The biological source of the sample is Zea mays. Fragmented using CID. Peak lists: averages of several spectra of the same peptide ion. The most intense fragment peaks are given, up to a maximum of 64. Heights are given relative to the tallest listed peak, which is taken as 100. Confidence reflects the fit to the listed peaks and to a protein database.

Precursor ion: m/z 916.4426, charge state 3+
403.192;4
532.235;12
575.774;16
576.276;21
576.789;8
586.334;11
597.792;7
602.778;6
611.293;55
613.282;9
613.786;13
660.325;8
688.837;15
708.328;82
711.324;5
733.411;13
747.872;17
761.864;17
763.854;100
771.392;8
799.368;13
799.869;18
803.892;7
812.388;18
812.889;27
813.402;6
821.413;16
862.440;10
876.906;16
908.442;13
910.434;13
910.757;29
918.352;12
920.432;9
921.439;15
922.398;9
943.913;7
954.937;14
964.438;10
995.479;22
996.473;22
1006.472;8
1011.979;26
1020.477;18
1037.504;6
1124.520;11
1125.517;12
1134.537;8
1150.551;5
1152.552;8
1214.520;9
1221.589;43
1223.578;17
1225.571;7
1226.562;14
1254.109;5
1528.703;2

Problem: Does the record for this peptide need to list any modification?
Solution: Modifications to report: none.

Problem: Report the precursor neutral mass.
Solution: That works out to 2746.306 Da: (m/z − 1.00728) × 3.

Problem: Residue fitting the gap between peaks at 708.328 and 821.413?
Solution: The residue mass of leucine or isoleucine (L/I) is 113.084, which matches the gap of 113.085.

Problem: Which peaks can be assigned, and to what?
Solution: {"403.19": "PGFT internal", "532.24": "PGFTE internal", "575.77": "b10(2+)", "576.28": "b10(2+) iso1", "586.33": "b5", "602.78": "b11-NH3(2+)", "611.29": "y5", "613.28": "y11(2+)", "613.79": "y11(2+) iso1", "708.33": "y6", "733.41": "b6", "761.86": "b14(2+)", "763.85": "y14(2+)", "799.37": "y15(2+)", "799.87": "y15(2+) iso1", "803.89": "b15-NH3(2+)", "812.39": "b15(2+)", "812.89": "b15(2+) iso1", "813.40": "b15(2+) iso2", "821.41": "y7", "862.44": "b7", "876.91": "b16(2+)", "908.44": "y8", "910.43": "precursor-H2O(3+)", "910.76": "precursor-NH3(3+)", "920.43": "b17(2+)", "954.94": "b18-H2O(2+)", "995.48": "y9", "996.47": "y9 iso1", "1011.98": "b19-NH3(2+)", "1020.48": "b19(2+)", "1124.52": "y10", "1125.52": "b21-H2O(2+)", "1134.54": "b21(2+)", "1150.55": "b10", "1221.59": "b11", "1225.57": "y11"}

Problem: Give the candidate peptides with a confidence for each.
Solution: VVHHIFESSNAPGFTESSLPMDFAK
Probability correct: 99%
Could also be: none in contention

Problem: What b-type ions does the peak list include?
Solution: b5, b6, b7, b10, b11, b14, b15, b16, b17, b19 and b21.

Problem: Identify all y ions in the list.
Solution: y5, y6, y7, y8, y9, y10, y11, y14 and y15.